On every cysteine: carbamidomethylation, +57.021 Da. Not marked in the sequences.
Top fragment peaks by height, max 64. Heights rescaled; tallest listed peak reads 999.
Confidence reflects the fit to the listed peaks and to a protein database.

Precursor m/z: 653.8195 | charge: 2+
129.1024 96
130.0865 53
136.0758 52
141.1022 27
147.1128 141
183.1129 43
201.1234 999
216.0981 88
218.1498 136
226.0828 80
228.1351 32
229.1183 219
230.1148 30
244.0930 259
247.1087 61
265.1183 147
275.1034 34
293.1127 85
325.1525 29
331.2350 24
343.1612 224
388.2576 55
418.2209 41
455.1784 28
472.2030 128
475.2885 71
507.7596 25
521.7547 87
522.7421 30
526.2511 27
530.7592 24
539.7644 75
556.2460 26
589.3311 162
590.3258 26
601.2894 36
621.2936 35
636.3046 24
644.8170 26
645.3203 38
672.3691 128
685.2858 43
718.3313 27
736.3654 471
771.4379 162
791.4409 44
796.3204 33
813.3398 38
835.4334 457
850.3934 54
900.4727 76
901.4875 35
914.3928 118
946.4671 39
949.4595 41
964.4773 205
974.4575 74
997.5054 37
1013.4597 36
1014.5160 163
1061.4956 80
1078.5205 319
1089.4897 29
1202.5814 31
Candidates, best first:
  DINEVM(ox)NSGLAK (99%)
PTMs: oxidation on M6
Explained intensity: 79%
Backbone bonds with an ion: 10 of 11
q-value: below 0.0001
Neutral mass: 1305.624 Da
Residues the ladder does not order: D1-I2
Fragment annotation:
129.1024 96 y1-H2O
130.0865 53 y1-NH3
136.0758 52 ?
141.1022 27 ?
147.1128 141 y1
183.1129 43 ?
201.1234 999 a2
216.0981 88 int(NE-CO)
218.1498 136 y2
226.0828 80 int(NE-H2O)
228.1351 32 int(IN)
229.1183 219 b2
230.1148 30 ?
244.0930 259 int(NE)
247.1087 61 int(VM(ox))
265.1183 147 ?
275.1034 34 ?
293.1127 85 ?
325.1525 29 b3-H2O
331.2350 24 y3
343.1612 224 b3
388.2576 55 y4
418.2209 41 y8²⁺
455.1784 28 b4-NH3
472.2030 128 b4
475.2885 71 y5
507.7596 25 ?
521.7547 87 ?
522.7421 30 ?
526.2511 27 ?
530.7592 24 y10-H2O²⁺
539.7644 75 y10²⁺
556.2460 26 ?
589.3311 162 y6
590.3258 26 ?
601.2894 36 ?
621.2936 35 ?
636.3046 24 ?
644.8170 26 precursor-H2O²⁺
645.3203 38 precursor-H2O²⁺ M+1
672.3691 128 y7-CH4SO
685.2858 43 ?
718.3313 27 ?
736.3654 471 y7
771.4379 162 y8-CH4SO
791.4409 44 ?
796.3204 33 ?
813.3398 38 ?
835.4334 457 y8
850.3934 54 ?
900.4727 76 y9-CH4SO
901.4875 35 ?
914.3928 118 ?
946.4671 39 y9-H2O
949.4595 41 ?
964.4773 205 y9
974.4575 74 ?
997.5054 37 ?
1013.4597 36 ?
1014.5160 163 y10-CH4SO
1061.4956 80 y10-NH3
1078.5205 319 y10
1089.4897 29 b10
1202.5814 31 ?
Apparently also in the isolation window: EYVTQEDFM(ox)K (2+, m/z 653.29): b2 293.1127, y4 556.2460, y5 685.2858, y6 813.3398, y7 914.3928, y8 1013.4597

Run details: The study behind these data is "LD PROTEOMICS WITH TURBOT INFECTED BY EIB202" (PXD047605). Biological source: Scophthalmus maximus. Conditions of this sample: material: liver lipid droplets; time: 48 hours post-injection; treatment: PBS injection (control). The sample was digested using trypsin. The fragmentation method was HCD, and the measurements were made on Q Exactive HF.